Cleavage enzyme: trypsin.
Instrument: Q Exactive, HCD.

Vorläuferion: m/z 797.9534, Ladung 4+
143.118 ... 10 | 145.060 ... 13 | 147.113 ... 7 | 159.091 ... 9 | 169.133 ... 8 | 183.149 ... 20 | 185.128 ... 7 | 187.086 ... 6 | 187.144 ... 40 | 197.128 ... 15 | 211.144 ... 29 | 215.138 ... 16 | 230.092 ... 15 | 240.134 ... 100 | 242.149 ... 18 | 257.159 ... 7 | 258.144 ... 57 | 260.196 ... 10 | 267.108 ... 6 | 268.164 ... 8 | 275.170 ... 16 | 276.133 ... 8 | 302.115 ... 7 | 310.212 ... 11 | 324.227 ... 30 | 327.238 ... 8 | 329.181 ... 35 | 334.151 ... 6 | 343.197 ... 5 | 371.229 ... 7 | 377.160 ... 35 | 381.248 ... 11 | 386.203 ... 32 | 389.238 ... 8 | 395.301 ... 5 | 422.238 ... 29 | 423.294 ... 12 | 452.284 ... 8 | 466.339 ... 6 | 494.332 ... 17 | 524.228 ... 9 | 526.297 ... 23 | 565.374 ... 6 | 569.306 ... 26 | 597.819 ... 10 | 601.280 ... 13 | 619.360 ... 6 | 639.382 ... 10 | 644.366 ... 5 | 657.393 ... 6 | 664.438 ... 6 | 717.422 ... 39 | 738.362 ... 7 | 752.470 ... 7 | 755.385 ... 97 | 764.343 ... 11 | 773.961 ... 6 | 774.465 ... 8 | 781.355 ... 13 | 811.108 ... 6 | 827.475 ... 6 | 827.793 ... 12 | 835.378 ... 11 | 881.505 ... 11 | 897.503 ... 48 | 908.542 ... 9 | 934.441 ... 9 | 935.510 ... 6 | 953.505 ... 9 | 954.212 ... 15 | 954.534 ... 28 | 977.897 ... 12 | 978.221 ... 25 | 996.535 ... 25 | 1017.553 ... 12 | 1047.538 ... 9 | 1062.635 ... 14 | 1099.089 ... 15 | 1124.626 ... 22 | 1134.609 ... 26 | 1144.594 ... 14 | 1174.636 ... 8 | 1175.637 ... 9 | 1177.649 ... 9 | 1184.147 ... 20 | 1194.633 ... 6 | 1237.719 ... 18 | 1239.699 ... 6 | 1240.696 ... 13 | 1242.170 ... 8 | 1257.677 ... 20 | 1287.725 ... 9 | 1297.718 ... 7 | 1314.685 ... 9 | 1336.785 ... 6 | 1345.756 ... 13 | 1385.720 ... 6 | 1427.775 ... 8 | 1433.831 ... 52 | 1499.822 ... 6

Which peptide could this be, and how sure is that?
[Carbamyl]-TLAGLPLLVAYKDDEIPVLKDELIHELK (85%)

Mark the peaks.
- 145.060: b1
- 147.113: y1
- 169.133: internal PV-CO
- 183.149: internal LP-CO
- 185.128: internal LA
- 197.128: internal PV
- 211.144: internal LP
- 240.134: b2-H2O
- 242.149: internal LAG
- 258.144: b2
- 260.196: y2
- 267.108: internal HE
- 268.164: internal GLP
- 310.212: internal IPV
- 324.227: internal LPL
- 329.181: b3
- 371.229: y3-H2O
- 381.248: internal GLPL
- 386.203: b4
- 389.238: y3
- 423.294: internal PLLV
- 494.332: internal PLLVA
- 526.297: y4
- 619.360: y10^2
- 639.382: y5
- 657.393: internal PLLVAY
- 717.422: y12^2
- 752.470: y6
- 773.961: y13^2
- 774.465: y13^2 M+1
- 881.505: y7
- 897.503: y23^3
- 953.505: y16^2
- 954.212: y25^3
- 996.535: y8
- 1017.553: y17^2
- 1099.089: y18^2
- 1124.626: y9
- 1134.609: y19^2
- 1175.637: y20-NH3^2
- 1184.147: y20^2
- 1237.719: y10
- 1240.696: y21^2
- 1336.785: y11
- 1345.756: y23^2
- 1433.831: y12

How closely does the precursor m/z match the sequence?
Calculation gives m/z 797.9509, hence an error of +3.2 ppm.

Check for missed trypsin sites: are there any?
Count: 2. Location: after K12 and K20.

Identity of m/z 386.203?
The peak at m/z 386.203 is the ion b4, which here means the first 4 residues (TLAG), charge 1+.